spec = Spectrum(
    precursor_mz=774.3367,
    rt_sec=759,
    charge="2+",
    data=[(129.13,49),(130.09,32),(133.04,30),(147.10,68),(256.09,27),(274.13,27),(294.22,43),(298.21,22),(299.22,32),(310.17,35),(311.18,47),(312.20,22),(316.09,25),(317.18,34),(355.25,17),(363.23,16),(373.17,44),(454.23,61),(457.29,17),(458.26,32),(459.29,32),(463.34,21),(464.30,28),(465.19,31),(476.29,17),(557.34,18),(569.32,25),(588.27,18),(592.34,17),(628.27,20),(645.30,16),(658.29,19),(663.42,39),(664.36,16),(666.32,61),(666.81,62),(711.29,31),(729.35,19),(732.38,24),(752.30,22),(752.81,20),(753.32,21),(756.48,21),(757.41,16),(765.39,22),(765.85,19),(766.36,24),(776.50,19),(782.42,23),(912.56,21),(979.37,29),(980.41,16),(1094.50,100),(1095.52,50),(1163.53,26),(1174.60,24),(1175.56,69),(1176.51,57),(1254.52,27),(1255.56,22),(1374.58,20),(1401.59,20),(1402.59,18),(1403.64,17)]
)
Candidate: TDRPVYC[Carbamidomethyl]SDC[Carbamidomethyl]FK
Certainty: secure
Theoretical neutral mass: 1546.6544 Da
Share of listed intensity explained: 44%
Bond coverage: 7 of 11
Identified fragments: y1 147.10 | y2 294.22 | y3 454.23 | y7 979.37 | y9 1175.56 | y9^2 588.27 | y10^2 666.32 | b3 373.17 | b6 732.38 | b9 1094.50 | b10 1254.52 | b11 1401.59 | y1-H2O 129.13 | b3-H2O 355.25 | b5 or y4 569.32 | parent-H2O^2 765.39 | y7 iso1 980.41 | b9 iso1 1095.52 | y9 iso1 1176.51 | b10 iso1 1255.56 | b11 iso1 1402.59

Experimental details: In terms of species, the sample is from Nitrosopumilus maritimus SCM1. Sample conditions: strain: SCM1; material: whole cells; medium: trace metal clean medium with 1 mM ammonia. Proteins were proteolysed with trypsin. The instrument was Orbitrap Fusion. Expect fragment mass errors of up to 0.5 m/z.